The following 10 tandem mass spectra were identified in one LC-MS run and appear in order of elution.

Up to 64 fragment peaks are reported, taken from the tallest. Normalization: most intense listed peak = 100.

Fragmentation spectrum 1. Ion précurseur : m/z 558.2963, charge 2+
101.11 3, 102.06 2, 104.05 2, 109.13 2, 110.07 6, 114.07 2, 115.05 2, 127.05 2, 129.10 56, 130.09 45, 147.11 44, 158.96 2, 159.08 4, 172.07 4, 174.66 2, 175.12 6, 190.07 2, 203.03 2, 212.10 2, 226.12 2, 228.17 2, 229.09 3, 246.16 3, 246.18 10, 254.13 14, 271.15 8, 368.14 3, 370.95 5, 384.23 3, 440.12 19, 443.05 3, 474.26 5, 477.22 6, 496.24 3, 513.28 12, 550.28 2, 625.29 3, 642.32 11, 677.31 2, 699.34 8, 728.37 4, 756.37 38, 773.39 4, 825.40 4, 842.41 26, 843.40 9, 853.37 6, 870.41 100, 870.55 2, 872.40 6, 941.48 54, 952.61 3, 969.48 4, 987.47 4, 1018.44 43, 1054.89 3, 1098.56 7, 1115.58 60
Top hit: NRLEEGGNVK (very strong, 99%)
Elemental formula: C45H78N16O17; Calculated mass: 1114.5731 Da; Bonds covered: 8 of 9; Source protein: PhoU domain-containing protein (HMPREF9195_01458, A0AA87NQD7)
Identified fragments:
- y1, 147.11
- y2, 246.18
- y5, 474.26
- b2, 271.15
- b3, 384.23
- b4, 513.28
- b5, 642.32
- b6, 699.34
- b7, 756.37
- b8, 870.41
- b9, 969.48
- y1-H2O, 129.10
- y1-NH3, 130.09
- y2-H2O, 228.17
- b2-NH3, 254.13
- b5-NH3, 625.29
- b8-NH3, 853.37
- a7, 728.37
- a8, 842.41
- a9, 941.48
- precursor, 1115.58
- int. GG, 115.05
- int. GN, 172.07
- int. GGN, 229.09
- immonium K, 101.11
- immonium E, 102.06

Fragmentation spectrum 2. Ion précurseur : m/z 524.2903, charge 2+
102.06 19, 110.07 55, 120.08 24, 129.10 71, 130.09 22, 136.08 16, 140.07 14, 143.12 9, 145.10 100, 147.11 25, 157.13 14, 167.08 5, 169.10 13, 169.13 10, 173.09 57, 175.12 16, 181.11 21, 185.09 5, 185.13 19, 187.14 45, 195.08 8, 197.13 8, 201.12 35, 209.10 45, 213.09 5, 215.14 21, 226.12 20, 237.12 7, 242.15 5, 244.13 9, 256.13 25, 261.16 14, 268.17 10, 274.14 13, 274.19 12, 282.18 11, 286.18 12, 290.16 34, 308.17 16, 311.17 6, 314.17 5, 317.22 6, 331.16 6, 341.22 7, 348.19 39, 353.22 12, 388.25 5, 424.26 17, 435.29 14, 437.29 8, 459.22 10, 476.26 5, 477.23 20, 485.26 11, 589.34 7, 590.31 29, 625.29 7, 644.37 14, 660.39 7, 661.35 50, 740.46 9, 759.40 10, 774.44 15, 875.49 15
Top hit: TATLALESNK (very strong, 99%)
Elemental formula: C44H78N12O17; Calculated mass: 1046.5608 Da; Bonds covered: 8 of 9; Source protein: Uncharacterized protein (HMPREF9195_00692, A0AA87TGZ4)
Identified fragments:
- y1, 147.11
- y2, 261.16
- y3, 348.19
- y4, 477.23
- y5, 590.31
- y6, 661.35
- y7, 774.44
- y8, 875.49
- b2, 173.09
- b3, 274.14
- y1-H2O, 129.10
- y1-NH3, 130.09
- y2-NH3, 244.13
- y3-NH3, 331.16
- y4-H2O, 459.22
- b3-H2O, 256.13
- a2, 145.10
- int. ATL-H2O, 268.17
- int. ATL, 286.18
- int. ALE, 314.17
- immonium E, 102.06
Apparently also in the isolation window: HAVPAIAAVAK, charge 2, m/z 524.32; its peaks: b2 209.10, b3 308.17, y3 317.22, y4 388.25, b5 476.26, b6 589.34, b7 660.39, y8 740.46

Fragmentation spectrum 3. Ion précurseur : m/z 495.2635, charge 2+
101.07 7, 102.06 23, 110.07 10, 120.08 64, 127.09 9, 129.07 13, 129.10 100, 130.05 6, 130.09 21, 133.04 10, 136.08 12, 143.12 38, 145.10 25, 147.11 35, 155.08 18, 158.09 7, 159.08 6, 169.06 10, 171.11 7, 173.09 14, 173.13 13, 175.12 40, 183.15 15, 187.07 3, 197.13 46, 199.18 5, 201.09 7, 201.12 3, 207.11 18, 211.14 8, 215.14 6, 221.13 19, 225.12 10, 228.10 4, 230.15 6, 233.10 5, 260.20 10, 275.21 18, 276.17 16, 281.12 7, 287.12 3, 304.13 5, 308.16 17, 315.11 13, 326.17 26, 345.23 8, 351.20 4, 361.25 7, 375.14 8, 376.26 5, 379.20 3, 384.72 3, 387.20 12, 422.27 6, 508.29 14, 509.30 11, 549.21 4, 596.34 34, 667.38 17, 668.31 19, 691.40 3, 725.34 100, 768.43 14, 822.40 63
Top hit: EGEAELTLK (strong, 90%)
Elemental formula: C42H72N10O17; Calculated mass: 988.5077 Da; Bonds covered: 4 of 8; Source protein: Biotin carboxyl carrier protein of acetyl-CoA carboxylase (HMPREF9195_00469, A0AA87NVS8)
Identified fragments:
- y1, 147.11
- y2, 260.20
- y3, 361.25
- b2, 187.07
- y1-H2O, 129.10
- y1-NH3, 130.09
- b2-H2O, 169.06
- a1, 102.06
- a2, 159.08

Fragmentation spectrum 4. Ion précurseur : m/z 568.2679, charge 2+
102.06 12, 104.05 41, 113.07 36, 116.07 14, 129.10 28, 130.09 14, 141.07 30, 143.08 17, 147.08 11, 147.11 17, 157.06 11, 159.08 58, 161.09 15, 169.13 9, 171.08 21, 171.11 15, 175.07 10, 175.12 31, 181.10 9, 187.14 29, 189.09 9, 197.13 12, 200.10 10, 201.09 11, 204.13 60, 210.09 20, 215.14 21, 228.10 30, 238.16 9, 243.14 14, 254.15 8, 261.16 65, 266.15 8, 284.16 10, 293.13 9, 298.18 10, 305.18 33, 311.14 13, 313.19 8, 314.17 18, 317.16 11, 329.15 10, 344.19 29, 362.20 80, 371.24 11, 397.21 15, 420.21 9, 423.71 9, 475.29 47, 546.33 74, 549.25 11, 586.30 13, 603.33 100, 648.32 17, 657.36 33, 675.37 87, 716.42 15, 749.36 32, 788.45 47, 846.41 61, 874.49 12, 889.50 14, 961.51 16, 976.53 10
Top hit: SAMPTVEMNR (very strong, 99%)
Elemental formula: C45H78N14O16S2; Calculated mass: 1134.5162 Da; Bonds covered: 7 of 9; Source protein: Tyrosine--tRNA ligase (tyrS, A0AA87NVM3)
Identified fragments:
- y1, 175.12
- y3, 420.21
- y4, 549.25
- y5, 648.32
- y6, 749.36
- y7, 846.41
- y7(2+), 423.71
- b2, 159.08
- b2-H2O, 141.07
- immonium E, 102.06
- immonium M, 104.05

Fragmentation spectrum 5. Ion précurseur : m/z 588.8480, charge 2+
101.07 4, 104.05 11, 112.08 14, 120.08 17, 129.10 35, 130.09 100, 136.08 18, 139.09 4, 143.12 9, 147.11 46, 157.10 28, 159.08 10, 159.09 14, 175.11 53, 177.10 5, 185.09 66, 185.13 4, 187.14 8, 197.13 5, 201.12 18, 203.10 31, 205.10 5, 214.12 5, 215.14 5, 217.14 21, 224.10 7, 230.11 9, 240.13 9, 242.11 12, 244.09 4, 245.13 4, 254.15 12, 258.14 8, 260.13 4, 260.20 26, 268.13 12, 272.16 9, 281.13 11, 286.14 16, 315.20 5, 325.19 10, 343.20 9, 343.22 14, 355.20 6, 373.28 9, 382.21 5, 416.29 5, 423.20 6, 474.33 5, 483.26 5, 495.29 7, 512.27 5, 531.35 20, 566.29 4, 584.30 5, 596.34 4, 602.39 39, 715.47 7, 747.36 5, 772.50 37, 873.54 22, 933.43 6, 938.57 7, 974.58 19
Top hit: TTTTGIAGTLLK (very strong, 99%)
Elemental formula: C51H93N13O18; Calculated mass: 1175.6762 Da; Bonds covered: 10 of 11; Source protein: UDP-N-acetylmuramate--L-alanine ligase (murC, A0AA87TF50)
Identified fragments:
- y1, 147.11
- y2, 260.20
- y3, 373.28
- y4, 474.33
- y5, 531.35
- y6, 602.39
- y7, 715.47
- y8, 772.50
- y9, 873.54
- y10, 974.58
- b2, 203.10
- y1-H2O, 129.10
- y1-NH3, 130.09
- b2-H2O, 185.09
- b3-H2O, 286.14
- a2, 175.11
- int. TG, 159.08
- int. IA, 185.13
- int. TL-CO, 187.14
- int. TL-H2O, 197.13
- int. TL, 215.14
- int. AGT, 230.11
- int. TTG-H2O, 242.11
- int. TGI-H2O, 254.15
- int. TTG, 260.13
- int. TGI, 272.16
- int. TGIA, 343.20

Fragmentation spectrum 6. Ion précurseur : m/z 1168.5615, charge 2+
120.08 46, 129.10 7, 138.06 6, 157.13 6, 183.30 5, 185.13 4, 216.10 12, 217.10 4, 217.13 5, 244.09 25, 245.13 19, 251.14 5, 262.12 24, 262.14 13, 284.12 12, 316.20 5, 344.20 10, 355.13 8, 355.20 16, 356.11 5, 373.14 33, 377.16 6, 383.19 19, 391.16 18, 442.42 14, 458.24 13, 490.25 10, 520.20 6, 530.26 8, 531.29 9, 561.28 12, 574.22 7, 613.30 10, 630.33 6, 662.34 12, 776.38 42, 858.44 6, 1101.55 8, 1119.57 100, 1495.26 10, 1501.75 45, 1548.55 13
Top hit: LAFNEEMPEGVPFVNTALDDK (strong, 90%)
Elemental formula: C104H158N24O35S; Calculated mass: 2335.1042 Da; Bonds covered: 9 of 20; Source protein: DNA-directed RNA polymerase subunit beta' (rpoC, A0AA87NRH8)
Identified fragments:
- y2, 262.14
- y3, 377.16
- y4, 490.25
- y5, 561.28
- y6, 662.34
- y7, 776.38
- y10, 1119.57
- y14, 1501.75
- b2, 185.13
- y1-H2O, 129.10
- y10-H2O, 1101.55
- a2, 157.13
- int. NT, 216.10
- int. PF-CO, 217.13
- int. NE, 244.09
- int. PF, 245.13
- int. FN, 262.12
- int. PEG, 284.12
- int. VPF, 344.20
- int. NEE-H2O, 355.13
- int. NEE, 373.14
- int. PEGV, 383.19
- int. FNE, 391.16
- int. PFVN, 458.24
- int. FNEE, 520.20
- immonium F, 120.08

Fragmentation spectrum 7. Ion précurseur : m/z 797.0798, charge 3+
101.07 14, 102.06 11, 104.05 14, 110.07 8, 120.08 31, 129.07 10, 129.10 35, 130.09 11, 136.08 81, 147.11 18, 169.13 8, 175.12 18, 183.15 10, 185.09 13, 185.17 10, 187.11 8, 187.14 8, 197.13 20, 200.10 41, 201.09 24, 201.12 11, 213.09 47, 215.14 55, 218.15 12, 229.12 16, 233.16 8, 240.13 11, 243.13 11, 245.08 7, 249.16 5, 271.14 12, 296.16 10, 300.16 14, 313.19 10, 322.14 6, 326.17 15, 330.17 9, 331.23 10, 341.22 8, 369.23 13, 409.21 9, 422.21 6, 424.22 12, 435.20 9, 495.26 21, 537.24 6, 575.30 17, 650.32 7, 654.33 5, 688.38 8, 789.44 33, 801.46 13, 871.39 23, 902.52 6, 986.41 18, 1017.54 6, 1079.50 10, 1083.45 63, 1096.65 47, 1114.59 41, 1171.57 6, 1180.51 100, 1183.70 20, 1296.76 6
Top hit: EIAQAVSAYIDNPDITIDELAK (strong, 90%)
Elemental formula: C105H169N25O38; Calculated mass: 2388.2060 Da; Bonds covered: 10 of 21; Source protein: DNA gyrase subunit A (gyrA, A0AA87NPH2)
Identified fragments:
- y1, 147.11
- y2, 218.15
- y3, 331.23
- y5, 575.30
- y6, 688.38
- y7, 789.44
- y8, 902.52
- y9, 1017.54
- y10, 1114.59
- b2, 243.13
- y1-H2O, 129.10
- y1-NH3, 130.09
- y2-NH3, 201.12
- b3-H2O, 296.16
- b4-H2O, 424.22
- b5-H2O, 495.26
- a1, 102.06
- a2, 215.14
- int. AQA, 271.14
- int. IAQ, 313.19
- int. SAY, 322.14
- int. PDI, 326.17
- int. DIT, 330.17
- immonium Q, 101.07
- immonium Y, 136.08

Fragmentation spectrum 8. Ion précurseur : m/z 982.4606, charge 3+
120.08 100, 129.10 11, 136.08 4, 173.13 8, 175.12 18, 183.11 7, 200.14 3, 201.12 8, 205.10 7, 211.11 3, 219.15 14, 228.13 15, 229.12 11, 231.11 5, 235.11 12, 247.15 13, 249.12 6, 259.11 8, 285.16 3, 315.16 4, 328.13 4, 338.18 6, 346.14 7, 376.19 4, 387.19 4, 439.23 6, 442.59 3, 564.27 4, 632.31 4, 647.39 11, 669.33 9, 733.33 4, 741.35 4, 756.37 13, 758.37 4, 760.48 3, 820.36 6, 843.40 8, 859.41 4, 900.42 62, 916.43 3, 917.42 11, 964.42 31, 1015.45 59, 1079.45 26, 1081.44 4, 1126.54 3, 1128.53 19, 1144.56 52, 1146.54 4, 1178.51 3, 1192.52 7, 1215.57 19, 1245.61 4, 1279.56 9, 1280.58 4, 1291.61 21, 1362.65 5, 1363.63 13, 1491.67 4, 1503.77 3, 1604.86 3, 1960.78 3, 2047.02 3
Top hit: LNSADKETGLDFVEFSLDGSSFM[Oxidation]TYR (very strong, 99%)
Elemental formula: C129H193N31O46S; Calculated mass: 2944.3437 Da; Bonds covered: 17 of 25; Source protein: Cadherin domain-containing protein (HMPREF9195_00103, A0AA87THL0)
Identified fragments:
- y1, 175.12
- y2, 338.18
- y3, 439.23
- y5, 733.33
- y6, 820.36
- y8, 964.42
- y9, 1079.45
- y10, 1192.52
- y11, 1279.56
- y17(2+), 1015.45
- y22(2+), 1280.58
- b2, 228.13
- b3, 315.16
- b7, 758.37
- b8, 859.41
- b9, 916.43
- b11, 1144.56
- b12, 1291.61
- y5-CH4SO, 669.33
- y6-CH4SO, 756.37
- y7-CH4SO, 843.40
- y8-CH4SO, 900.42
- y10-CH4SO, 1128.53
- y13-CH4SO, 1491.67
- b2-NH3, 211.11
- b7-NH3, 741.35
- b11-H2O, 1126.54
- b11-NH3(2+), 564.27
- a2, 200.14
- int. SL-CO, 173.13
- int. SL-H2O, 183.11
- int. SL, 201.12
- int. FV-CO, 219.15
- int. LD, 229.12
- int. FS, 235.11
- int. FV, 247.15
- int. LDF, 376.19
- int. TGLD, 387.19
- immonium F, 120.08
- immonium Y, 136.08

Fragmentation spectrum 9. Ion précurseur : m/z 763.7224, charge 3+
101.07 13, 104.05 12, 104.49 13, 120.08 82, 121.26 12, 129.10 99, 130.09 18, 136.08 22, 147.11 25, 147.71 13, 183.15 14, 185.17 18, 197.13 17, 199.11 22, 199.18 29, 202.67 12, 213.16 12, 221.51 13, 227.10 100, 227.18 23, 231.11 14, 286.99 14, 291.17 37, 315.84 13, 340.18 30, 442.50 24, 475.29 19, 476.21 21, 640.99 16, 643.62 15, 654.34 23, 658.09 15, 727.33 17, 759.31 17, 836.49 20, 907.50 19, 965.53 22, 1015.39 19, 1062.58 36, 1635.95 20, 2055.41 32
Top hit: TGM[Oxidation]LSEHQDVLPELFTALSGK (strong, 90%)
Elemental formula: C100H161N25O34S; Calculated mass: 2288.1358 Da; Bonds covered: 6 of 20; Source protein: Selenium-dependent molybdenum hydroxylase 1 (HMPREF9195_00863, A0AA87NTT9)
Identified fragments:
- y1, 147.11
- y3, 291.17
- y5, 475.29
- y8, 836.49
- y9, 965.53
- y10, 1062.58
- b13(2+), 727.33
- y1-H2O, 129.10
- y1-NH3, 130.09
- int. LPE, 340.18
- immonium Q, 101.07
- immonium M, 104.05
- immonium F, 120.08

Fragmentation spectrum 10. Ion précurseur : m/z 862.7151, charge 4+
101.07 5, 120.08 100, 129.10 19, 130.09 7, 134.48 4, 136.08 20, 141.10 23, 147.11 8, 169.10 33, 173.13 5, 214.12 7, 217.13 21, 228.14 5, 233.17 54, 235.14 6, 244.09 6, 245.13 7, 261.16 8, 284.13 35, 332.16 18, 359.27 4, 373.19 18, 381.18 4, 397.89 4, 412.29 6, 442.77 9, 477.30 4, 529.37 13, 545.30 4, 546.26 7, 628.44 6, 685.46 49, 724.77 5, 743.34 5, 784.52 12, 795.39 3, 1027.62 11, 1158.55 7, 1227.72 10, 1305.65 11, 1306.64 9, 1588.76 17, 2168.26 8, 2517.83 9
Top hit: FLPAYVDEQKAGVFPADPFQSLDQVGVGLLVK (strong, 90%)
Elemental formula: C162H247N37O46; Calculated mass: 3446.8126 Da; Bonds covered: 9 of 31; Source protein: Pyruvate, phosphate dikinase (HMPREF9195_01459, A0AA87NQM2)
Identified fragments:
- y1, 147.11
- y3, 359.27
- y5, 529.37
- y6, 628.44
- y7, 685.46
- y8, 784.52
- y10, 1027.62
- y12, 1227.72
- b2, 261.16
- y1-H2O, 129.10
- y1-NH3, 130.09
- a2, 233.17
- int. PA-CO, 141.10
- int. PA, 169.10
- int. GVG, 214.12
- int. FP-CO, 217.13
- int. QV, 228.14
- int. DQ, 244.09
- int. FP, 245.13
- int. PAD, 284.13
- int. PAY, 332.16
- int. PFQ, 373.19
- int. PADP, 381.18
- int. PAYVD, 546.26
- immonium Q, 101.07
- immonium F, 120.08
- immonium Y, 136.08

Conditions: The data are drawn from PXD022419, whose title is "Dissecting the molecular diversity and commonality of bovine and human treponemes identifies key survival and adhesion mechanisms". The sample: organism: Treponema sp. T19; material: cell pellet. Protease for the digest: trypsin. Spectra were acquired on Q Exactive.